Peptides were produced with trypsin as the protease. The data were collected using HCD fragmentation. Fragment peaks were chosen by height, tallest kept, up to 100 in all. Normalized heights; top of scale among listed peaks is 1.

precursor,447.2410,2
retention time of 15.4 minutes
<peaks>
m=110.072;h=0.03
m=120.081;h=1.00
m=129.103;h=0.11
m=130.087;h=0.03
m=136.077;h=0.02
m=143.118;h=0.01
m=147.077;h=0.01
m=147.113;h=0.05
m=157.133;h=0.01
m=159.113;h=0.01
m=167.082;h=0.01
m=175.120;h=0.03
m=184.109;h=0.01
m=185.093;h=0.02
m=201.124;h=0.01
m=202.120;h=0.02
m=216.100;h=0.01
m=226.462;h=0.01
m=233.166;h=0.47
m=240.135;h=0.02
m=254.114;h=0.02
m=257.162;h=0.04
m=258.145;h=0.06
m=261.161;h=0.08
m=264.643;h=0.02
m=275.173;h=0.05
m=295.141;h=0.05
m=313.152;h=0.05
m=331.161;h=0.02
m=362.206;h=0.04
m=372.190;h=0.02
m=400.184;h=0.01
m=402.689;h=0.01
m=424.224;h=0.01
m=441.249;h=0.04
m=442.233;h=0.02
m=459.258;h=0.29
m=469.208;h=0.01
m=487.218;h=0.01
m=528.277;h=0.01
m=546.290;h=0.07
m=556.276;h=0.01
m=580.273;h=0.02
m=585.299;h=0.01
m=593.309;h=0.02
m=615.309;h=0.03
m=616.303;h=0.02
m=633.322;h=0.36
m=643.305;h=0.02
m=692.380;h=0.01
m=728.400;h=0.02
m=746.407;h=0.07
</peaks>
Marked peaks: y1+ = 147.113 | y2+ = 275.173 | y3+ = 362.206 | y4+ = 459.258 | y5+ = 546.290 | y6+ = 633.322 | y7+ = 746.407 | b2+ = 261.161 | y1-H2O+ = 129.103 | y1-NH3+ = 130.087 | y2-H2O+ = 257.162 | y2-NH3+ = 258.145 | y4-H2O+ = 441.249 | y4-NH3+ = 442.233 | y5-H2O+ = 528.277 | y5-H2O++ = 264.643 | y6-H2O+ = 615.309 | y7-H2O+ = 728.400 | a2+ = 233.166 | internal-SP-H2O = 167.082 | internal-SP = 185.093 | internal-LS = 201.124 | internal-SQ = 216.100 | internal-PSQ-H2O = 295.141 | internal-PSQ = 313.152 | internal-SPSQ = 400.184 | F immonium = 120.081
Peptide: FLSSPSQK (99%)
Monoisotopic mass: 892.4654 Da; Mass error: +2.3 ppm; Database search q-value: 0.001; Residues whose order the peaks leave open: none